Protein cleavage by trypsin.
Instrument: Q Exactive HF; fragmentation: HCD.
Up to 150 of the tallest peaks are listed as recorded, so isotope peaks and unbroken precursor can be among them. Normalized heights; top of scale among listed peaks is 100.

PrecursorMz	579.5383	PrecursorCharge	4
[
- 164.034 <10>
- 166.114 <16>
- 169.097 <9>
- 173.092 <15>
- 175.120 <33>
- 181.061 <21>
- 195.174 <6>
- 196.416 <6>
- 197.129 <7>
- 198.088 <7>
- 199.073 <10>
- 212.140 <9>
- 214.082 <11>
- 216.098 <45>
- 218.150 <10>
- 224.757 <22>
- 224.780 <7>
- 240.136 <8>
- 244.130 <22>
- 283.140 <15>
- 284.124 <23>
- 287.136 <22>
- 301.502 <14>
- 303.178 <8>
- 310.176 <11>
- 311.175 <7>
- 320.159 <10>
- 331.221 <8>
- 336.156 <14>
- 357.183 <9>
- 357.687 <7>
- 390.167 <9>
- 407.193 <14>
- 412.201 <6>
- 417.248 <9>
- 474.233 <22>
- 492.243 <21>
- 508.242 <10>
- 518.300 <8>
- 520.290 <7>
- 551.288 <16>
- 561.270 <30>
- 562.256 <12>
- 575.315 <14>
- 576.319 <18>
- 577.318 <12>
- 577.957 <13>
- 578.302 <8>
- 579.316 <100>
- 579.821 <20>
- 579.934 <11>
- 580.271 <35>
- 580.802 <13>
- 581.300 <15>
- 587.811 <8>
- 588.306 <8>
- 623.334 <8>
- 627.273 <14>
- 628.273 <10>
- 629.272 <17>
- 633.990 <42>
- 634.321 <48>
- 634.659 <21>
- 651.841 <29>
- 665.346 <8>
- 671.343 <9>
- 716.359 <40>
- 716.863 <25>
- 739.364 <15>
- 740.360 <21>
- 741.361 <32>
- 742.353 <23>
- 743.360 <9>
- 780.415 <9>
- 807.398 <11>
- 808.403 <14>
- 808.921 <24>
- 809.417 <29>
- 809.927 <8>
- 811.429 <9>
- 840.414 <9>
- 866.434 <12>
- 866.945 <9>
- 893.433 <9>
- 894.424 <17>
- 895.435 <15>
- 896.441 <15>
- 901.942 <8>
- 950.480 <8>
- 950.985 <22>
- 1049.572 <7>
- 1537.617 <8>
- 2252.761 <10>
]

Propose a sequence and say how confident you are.
SQAEPADGKEGASASTPSLAERR [high]

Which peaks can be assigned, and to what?
175.120 [y1], 331.221 [y2], 166.114 [y2^2+], 587.811 [y11^2+], 623.334 [y12^2+], 651.841 [y13^2+], 716.359 [y14^2+], 780.415 [y15^2+], 808.921 [y16^2+], 866.434 [y17^2+], 901.942 [y18^2+], 950.480 [y19^2+], 633.990 [y19^3+], 216.098 [b2], 287.136 [b3], 811.429 [y7-NH3], 893.433 [y18-NH3^2+], 198.088 [b2-H2O], 199.073 [b2-NH3], 562.256 [b12-H2O^2+], 284.124 [int(PAD)], 634.321 [y19^3+ iso1], 634.659 [y19^3+ iso2], 716.863 [y14^2+ iso1], 809.417 [y16^2+ iso1]

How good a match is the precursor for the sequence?
The calculated m/z equals 579.5360; accordingly, the error equals +4.0 ppm.

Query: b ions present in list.
b2 and b3.